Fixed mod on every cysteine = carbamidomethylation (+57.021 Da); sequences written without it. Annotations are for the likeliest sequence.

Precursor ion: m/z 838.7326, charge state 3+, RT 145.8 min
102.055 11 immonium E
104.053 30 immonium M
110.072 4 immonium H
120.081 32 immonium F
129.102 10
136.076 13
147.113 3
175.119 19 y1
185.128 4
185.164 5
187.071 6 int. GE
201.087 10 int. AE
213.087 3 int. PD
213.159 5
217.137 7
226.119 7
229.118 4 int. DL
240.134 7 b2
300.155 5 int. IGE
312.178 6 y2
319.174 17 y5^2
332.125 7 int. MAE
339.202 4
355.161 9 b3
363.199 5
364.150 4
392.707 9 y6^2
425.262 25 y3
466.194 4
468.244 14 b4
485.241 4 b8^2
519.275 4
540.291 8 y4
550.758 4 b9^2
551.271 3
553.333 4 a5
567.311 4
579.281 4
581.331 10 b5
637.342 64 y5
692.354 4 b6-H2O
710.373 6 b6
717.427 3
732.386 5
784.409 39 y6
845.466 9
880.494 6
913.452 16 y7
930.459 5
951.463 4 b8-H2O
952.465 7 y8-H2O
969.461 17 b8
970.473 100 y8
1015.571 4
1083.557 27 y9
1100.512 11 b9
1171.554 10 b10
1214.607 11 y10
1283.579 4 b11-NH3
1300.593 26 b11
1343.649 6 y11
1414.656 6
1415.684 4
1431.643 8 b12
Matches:
#1 (-17.03)-QKDLLEQMMAEMIGEFPDLHR | almost certain
Modified residues: cyclisation to pyroglutamate on the N-terminus | Mass error: +0.3 ppm | Matched intensity: 83% | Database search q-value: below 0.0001 | Neutral mass: 2513.176 Da | Residues whose order the peaks leave open: Q1-K2, Q7-M8

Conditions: Source organism: Mus musculus. Recorded for this sample: genotype: wild type; material: intestine; extract: integral membrane fraction (carbonate-extracted); time: adult. Proteins were subjected to digestion with trypsin.